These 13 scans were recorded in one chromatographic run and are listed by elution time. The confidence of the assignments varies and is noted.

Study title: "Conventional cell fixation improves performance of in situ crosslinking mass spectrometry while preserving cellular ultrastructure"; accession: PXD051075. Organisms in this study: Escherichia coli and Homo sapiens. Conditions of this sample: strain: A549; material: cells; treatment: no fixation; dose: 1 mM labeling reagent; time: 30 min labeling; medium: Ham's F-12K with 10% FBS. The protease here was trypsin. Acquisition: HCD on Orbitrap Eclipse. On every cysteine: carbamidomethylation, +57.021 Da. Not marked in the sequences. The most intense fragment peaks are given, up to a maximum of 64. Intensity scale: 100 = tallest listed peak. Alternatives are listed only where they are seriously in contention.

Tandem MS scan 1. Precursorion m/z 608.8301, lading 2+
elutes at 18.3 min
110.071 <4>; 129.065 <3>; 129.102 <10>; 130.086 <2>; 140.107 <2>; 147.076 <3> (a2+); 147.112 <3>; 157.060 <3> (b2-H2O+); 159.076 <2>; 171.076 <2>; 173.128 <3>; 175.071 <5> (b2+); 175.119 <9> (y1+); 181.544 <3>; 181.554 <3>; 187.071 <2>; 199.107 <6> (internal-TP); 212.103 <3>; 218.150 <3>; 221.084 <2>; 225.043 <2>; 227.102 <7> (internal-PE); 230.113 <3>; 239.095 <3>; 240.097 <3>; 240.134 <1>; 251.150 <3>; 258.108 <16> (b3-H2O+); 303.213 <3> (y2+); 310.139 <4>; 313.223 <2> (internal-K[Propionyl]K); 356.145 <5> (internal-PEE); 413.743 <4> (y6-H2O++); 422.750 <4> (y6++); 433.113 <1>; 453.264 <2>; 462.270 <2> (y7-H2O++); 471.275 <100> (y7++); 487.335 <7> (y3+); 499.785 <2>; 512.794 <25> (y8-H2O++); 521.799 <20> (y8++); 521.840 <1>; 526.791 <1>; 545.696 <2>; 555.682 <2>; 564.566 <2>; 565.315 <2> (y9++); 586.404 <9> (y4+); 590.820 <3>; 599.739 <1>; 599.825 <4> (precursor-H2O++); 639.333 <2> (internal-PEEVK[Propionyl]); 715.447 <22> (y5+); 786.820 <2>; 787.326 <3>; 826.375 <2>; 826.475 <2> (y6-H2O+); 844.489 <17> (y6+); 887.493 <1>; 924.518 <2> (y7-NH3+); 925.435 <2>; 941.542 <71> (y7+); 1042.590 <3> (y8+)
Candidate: SSTPEEVK[Propionyl]KR, highly likely, 85%; else SSTPEEVKK[Propionyl]R, less likely, 5%
Modified residues: propionylation on K8
Protein match: Cofilin-1 (CFL1, P23528)

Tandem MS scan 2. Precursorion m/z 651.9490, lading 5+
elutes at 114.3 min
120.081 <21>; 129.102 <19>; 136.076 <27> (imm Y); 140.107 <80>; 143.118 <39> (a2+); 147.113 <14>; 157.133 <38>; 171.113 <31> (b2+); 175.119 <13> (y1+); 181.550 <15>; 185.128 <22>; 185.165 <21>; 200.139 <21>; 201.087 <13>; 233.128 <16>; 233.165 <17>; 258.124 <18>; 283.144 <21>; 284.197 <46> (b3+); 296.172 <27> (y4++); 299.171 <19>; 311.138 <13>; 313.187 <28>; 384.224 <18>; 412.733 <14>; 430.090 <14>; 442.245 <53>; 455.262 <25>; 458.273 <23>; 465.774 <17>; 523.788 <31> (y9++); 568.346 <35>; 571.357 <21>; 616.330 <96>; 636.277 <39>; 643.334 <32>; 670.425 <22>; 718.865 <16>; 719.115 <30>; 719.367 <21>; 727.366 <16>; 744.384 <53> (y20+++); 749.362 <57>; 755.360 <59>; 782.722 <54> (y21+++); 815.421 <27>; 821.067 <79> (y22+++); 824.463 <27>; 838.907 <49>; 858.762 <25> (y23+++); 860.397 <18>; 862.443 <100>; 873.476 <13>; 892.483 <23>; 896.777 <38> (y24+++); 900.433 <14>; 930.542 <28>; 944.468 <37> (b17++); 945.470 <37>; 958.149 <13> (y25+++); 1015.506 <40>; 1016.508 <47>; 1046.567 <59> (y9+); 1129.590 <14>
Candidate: AVIVK[Propionyl]NIDDGTSDRPYSHALVAGIDRYPR selected as M+1, about even, 40%; else something unlisted, about even, 60%

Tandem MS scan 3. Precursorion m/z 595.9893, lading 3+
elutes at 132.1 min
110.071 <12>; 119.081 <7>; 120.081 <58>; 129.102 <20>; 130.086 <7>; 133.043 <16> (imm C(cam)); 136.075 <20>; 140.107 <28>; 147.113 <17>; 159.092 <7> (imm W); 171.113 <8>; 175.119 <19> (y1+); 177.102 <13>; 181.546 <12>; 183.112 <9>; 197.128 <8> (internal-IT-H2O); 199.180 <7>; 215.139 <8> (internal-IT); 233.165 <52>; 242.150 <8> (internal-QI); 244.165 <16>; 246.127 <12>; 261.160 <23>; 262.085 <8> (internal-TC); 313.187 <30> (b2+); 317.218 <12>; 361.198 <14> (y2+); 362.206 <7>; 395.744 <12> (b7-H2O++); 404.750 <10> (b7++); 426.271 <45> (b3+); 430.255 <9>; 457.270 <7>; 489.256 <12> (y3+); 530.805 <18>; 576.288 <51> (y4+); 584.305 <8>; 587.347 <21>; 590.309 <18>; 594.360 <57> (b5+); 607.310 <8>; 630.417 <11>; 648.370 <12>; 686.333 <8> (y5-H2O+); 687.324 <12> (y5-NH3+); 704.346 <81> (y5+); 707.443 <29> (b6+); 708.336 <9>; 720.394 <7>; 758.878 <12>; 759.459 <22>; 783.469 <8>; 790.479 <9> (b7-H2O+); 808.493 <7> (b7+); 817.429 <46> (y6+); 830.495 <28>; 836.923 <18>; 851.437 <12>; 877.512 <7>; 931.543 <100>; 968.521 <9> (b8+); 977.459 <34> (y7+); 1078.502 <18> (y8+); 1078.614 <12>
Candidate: K[Propionyl]QIPAITCIQSQWR selected as M+1, about even, 60%; else [Propionyl]-KQIPAITCIQSQWR selected as M+1, less likely, 15%; else something unlisted, less likely, 25%

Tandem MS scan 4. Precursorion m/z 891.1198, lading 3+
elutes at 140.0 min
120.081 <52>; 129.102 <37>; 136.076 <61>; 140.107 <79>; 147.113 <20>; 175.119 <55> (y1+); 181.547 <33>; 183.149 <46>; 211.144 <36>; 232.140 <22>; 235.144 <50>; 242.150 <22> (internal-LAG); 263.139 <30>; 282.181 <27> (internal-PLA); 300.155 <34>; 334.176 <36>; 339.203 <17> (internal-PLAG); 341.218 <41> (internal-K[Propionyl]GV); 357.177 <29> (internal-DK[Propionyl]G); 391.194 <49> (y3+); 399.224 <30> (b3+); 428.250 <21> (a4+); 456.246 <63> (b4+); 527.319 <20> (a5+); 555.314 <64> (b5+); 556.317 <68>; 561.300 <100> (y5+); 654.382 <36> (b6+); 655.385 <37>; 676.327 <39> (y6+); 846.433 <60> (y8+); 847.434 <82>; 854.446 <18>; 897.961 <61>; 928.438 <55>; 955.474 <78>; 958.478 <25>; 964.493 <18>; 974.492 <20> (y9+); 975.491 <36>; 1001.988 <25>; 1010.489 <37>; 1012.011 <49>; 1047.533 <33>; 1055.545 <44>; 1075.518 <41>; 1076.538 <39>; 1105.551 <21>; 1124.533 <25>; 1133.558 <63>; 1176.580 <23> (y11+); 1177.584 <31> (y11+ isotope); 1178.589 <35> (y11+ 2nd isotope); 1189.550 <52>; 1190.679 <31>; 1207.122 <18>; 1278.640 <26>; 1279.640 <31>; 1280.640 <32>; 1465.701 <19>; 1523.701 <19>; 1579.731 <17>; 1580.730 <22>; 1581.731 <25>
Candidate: VDK[Propionyl]GVVPLAGTDGETTTQGLDGLSER, about even, 40%; else something unlisted, about even, 60%

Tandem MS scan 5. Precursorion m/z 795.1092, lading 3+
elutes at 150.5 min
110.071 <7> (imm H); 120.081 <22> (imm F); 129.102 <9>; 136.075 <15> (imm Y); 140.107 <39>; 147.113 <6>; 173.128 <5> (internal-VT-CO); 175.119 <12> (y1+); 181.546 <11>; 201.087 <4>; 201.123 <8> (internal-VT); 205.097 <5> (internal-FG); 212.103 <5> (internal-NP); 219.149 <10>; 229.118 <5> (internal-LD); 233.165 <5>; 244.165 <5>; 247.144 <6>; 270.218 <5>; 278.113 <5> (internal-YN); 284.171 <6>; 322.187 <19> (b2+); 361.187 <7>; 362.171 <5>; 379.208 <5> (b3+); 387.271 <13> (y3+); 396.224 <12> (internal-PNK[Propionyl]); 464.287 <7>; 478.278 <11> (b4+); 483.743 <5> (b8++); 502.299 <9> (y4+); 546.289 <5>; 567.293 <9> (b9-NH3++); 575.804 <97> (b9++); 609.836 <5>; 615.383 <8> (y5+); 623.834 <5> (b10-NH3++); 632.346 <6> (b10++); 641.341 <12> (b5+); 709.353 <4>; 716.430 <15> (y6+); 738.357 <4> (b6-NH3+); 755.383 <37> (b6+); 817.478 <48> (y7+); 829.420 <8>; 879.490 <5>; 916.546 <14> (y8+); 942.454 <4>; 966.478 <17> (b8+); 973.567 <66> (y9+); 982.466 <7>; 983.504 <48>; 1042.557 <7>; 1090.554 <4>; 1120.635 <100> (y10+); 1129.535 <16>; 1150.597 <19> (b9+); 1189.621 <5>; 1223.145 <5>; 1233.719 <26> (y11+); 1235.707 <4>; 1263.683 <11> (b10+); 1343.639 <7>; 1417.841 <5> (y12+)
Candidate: K[Propionyl]HGVYNPNK[Propionyl]IFGVTTLDIVR, more likely than not, 80%; else [Propionyl]-KHGVYNPNK[Propionyl]IFGVTTLDIVR, less likely, 5%
Protein match: Malate dehydrogenase, mitochondrial (MDH2, P40926)

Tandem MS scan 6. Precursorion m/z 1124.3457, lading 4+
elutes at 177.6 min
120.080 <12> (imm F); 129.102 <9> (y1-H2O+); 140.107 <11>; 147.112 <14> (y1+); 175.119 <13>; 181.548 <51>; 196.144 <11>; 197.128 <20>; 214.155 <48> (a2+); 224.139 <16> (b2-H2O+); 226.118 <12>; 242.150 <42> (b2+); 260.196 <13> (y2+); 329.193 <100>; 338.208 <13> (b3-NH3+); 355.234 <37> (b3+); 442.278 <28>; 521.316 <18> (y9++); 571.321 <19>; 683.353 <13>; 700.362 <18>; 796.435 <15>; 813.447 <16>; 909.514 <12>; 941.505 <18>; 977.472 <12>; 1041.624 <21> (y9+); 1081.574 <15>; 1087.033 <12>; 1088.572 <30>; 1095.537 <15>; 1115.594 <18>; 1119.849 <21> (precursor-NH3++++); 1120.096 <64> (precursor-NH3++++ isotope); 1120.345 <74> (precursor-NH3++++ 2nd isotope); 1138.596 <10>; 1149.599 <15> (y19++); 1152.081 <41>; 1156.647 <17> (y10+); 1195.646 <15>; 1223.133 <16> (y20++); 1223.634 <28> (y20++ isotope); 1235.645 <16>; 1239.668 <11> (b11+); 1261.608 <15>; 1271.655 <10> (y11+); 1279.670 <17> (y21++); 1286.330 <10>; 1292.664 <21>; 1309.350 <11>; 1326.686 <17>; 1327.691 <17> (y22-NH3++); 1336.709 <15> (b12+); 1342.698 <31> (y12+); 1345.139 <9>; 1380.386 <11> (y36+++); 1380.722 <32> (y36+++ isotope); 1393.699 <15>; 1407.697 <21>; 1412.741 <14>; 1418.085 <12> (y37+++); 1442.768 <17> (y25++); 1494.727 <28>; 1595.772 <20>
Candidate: QLLLTADDRVNPCIGGVILFHETLYQK[Propionyl]ADDGRPFPQVIK selected as M+1, about even, 40%; else something unlisted, about even, 60%

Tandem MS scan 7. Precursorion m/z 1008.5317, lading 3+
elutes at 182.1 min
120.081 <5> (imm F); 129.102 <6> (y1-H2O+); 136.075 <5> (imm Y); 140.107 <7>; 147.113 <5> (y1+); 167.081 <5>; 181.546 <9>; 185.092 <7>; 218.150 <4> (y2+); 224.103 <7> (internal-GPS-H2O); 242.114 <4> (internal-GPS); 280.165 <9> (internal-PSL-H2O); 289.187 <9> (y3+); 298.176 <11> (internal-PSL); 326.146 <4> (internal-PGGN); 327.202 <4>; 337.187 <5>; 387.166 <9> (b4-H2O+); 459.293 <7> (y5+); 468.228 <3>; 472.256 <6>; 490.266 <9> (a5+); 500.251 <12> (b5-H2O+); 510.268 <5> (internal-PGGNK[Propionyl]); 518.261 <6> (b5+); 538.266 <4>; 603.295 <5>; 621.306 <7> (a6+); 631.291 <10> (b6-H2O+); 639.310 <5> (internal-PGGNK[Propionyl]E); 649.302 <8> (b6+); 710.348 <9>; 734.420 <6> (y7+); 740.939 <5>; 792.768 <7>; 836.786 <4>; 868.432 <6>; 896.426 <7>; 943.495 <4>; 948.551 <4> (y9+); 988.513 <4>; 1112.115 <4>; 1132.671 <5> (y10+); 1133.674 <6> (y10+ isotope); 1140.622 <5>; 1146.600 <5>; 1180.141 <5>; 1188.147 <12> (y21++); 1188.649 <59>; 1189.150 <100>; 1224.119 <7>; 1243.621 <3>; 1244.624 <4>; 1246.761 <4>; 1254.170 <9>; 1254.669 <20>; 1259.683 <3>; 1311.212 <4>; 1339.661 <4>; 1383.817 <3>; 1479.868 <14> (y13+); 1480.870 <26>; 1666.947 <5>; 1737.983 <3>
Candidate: YGPSLMPGGNK[Propionyl]EAWPHIK[Propionyl]TIFQGIAAK, less likely, 35%; else something unlisted, more likely than not, 65%

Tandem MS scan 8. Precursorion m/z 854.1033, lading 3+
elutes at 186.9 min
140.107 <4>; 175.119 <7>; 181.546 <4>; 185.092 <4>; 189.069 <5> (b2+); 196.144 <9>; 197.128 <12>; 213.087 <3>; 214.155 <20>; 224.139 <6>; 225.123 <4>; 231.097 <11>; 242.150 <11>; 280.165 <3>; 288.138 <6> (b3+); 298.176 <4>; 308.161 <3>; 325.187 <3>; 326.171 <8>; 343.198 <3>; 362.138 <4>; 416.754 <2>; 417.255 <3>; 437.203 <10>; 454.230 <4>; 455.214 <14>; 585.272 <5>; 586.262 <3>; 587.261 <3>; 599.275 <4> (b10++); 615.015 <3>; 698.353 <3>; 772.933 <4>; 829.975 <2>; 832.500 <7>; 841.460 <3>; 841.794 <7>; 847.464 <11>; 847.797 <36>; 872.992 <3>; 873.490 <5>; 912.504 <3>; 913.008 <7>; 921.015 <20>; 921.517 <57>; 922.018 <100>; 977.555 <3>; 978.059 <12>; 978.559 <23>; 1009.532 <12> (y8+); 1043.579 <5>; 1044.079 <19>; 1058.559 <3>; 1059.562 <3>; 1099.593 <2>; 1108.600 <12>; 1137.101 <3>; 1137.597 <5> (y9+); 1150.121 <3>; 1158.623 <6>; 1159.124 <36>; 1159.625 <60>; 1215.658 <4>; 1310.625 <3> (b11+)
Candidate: MGVVECAK[Propionyl]HELLQPFNVLYEK, less likely, 35%; else something unlisted, more likely than not, 65%

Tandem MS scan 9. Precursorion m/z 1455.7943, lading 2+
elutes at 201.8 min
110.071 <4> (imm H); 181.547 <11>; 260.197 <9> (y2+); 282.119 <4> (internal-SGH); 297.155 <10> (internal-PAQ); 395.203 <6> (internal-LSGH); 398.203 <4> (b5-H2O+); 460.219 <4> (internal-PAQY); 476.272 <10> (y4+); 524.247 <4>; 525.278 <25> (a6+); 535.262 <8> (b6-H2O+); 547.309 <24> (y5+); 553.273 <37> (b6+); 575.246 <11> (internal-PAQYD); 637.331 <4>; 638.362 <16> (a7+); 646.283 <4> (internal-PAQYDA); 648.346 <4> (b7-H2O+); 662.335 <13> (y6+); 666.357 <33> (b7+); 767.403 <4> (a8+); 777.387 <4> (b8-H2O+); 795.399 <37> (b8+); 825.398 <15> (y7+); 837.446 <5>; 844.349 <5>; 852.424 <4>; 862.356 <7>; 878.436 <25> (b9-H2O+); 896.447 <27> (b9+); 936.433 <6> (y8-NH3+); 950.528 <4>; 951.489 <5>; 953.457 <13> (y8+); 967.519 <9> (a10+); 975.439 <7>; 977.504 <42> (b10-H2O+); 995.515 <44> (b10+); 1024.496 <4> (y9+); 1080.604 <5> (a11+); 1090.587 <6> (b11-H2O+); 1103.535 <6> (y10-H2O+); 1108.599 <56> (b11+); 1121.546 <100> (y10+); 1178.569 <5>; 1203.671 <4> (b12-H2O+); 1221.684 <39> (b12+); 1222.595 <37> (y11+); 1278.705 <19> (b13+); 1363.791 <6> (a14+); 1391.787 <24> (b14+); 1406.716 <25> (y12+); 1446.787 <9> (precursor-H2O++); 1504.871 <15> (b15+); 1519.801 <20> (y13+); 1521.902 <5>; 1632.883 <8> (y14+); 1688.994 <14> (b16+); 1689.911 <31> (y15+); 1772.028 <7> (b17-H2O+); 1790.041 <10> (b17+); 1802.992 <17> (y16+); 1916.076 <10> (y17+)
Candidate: SALSGHLETVILGLLK[Propionyl]TPAQYDASELK, highly likely, 90%
Modified residues: propionylation on K16

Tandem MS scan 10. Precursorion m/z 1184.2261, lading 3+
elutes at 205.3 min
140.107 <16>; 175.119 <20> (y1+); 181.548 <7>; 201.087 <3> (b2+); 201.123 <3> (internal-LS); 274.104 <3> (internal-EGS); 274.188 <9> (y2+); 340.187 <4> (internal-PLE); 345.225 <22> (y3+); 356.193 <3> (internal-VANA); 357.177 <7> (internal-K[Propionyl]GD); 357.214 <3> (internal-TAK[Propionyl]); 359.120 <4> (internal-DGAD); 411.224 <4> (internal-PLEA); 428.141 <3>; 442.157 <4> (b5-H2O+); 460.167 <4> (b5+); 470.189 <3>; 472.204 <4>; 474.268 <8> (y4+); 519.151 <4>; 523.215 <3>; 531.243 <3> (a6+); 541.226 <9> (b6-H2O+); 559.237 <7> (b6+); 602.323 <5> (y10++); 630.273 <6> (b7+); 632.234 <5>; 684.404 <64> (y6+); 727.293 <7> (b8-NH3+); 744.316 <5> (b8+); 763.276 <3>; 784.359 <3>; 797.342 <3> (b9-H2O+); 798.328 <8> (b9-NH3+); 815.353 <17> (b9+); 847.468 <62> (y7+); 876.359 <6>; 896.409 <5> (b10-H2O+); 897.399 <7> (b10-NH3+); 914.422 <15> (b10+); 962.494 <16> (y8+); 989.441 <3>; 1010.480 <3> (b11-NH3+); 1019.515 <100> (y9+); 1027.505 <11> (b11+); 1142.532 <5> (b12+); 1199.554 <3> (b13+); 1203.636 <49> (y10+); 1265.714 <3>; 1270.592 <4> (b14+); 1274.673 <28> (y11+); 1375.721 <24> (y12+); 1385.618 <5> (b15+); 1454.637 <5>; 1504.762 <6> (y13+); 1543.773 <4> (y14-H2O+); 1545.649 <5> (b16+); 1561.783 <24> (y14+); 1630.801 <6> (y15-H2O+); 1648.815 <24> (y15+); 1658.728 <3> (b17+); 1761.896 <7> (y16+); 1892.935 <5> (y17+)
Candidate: AEGSDVANAVLDGADCIMLSGETAK[Propionyl]GDYPLEAVR, highly likely, 90%
Modified residues: propionylation on K25
Protein match: Pyruvate kinase PKM (PKM, P14618)

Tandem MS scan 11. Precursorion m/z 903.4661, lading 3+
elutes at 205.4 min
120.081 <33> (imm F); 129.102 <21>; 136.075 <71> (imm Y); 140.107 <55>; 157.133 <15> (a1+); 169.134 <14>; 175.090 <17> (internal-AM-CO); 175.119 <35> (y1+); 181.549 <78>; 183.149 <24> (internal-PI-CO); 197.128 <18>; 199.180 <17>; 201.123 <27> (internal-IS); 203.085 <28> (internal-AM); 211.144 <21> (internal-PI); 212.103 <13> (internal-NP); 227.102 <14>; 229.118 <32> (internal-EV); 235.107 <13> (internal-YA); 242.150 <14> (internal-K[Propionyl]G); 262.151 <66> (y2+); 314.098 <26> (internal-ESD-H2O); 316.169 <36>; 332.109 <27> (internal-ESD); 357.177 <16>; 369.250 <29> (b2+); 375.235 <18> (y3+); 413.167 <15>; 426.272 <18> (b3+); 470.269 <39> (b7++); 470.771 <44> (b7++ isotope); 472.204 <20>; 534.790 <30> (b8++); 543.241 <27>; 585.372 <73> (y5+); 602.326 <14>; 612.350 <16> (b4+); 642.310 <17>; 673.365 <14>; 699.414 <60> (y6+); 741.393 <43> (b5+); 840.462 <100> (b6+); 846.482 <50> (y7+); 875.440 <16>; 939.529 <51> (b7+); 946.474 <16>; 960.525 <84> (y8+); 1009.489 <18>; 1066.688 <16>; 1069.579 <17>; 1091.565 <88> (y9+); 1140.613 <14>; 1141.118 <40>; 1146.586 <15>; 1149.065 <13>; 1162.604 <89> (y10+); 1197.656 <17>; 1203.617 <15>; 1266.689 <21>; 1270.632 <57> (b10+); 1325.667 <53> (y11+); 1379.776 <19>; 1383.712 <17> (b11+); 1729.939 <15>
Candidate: [Propionyl]-KK[Propionyl]GWEVVESDLYAMNFNPIISR, about even, 45%; else K[Propionyl]K[Propionyl]GWEVVESDLYAMNFNPIISR, about even, 40%; else something unlisted, less likely, 15%
Protein match: NAD(P)H dehydrogenase [quinone] 1 (NQO1, P15559)

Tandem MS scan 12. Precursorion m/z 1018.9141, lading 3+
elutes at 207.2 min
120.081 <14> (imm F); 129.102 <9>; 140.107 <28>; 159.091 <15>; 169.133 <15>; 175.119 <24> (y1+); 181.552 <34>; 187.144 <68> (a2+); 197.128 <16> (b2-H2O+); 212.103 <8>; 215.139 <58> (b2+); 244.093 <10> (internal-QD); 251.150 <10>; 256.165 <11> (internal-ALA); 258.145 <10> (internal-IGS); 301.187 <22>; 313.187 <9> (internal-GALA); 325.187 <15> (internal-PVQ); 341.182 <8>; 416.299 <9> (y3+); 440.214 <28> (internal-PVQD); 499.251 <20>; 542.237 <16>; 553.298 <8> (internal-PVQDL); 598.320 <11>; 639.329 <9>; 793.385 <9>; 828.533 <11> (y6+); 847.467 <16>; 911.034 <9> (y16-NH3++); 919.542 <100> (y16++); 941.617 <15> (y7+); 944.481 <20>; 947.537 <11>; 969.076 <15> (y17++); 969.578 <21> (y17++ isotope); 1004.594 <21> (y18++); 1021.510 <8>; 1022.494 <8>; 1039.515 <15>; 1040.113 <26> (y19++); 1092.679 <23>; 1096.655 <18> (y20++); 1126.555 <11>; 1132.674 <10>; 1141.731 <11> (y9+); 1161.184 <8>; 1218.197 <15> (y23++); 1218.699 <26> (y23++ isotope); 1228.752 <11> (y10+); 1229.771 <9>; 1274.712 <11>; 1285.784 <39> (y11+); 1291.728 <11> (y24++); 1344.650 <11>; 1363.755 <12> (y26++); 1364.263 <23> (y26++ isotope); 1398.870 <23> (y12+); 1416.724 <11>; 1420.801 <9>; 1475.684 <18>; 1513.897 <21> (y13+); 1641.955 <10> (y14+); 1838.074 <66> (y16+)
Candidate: TIIGSFN[Deamidated]GALAAVPVQDLGSTVIK[Propionyl]EVLKR selected as M+1, highly likely, 90%
Modified residues: deamidation on N7 and propionylation on K24
Protein match: Acetyl-CoA acetyltransferase, cytosolic (ACAT2, Q9BWD1)

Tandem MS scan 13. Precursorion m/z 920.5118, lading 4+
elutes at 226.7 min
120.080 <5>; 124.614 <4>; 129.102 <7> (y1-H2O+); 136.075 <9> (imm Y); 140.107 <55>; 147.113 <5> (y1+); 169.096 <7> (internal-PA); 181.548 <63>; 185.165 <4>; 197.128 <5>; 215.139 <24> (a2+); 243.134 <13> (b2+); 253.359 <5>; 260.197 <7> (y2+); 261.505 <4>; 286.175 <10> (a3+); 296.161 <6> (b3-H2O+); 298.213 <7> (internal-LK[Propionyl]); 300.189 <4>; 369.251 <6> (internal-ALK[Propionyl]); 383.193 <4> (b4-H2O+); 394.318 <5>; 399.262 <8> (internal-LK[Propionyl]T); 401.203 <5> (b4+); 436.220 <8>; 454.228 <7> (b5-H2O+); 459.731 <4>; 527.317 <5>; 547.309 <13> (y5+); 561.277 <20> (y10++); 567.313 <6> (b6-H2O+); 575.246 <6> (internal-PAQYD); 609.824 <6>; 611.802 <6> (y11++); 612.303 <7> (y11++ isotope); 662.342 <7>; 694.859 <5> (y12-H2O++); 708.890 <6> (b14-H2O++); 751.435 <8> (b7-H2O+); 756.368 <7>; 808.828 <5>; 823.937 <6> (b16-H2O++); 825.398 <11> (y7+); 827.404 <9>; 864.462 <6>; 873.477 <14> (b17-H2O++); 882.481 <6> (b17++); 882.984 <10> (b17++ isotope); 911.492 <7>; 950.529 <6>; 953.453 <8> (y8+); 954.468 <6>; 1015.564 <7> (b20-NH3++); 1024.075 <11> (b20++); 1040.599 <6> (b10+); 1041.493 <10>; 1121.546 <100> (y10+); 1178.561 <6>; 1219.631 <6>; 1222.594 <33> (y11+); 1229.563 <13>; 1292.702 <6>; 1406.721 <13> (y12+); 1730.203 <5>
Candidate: ELASALK[Propionyl]SALSGHLETVILGLLK[Propionyl]TPAQYDASELK, about even, 40%; else something unlisted, about even, 60%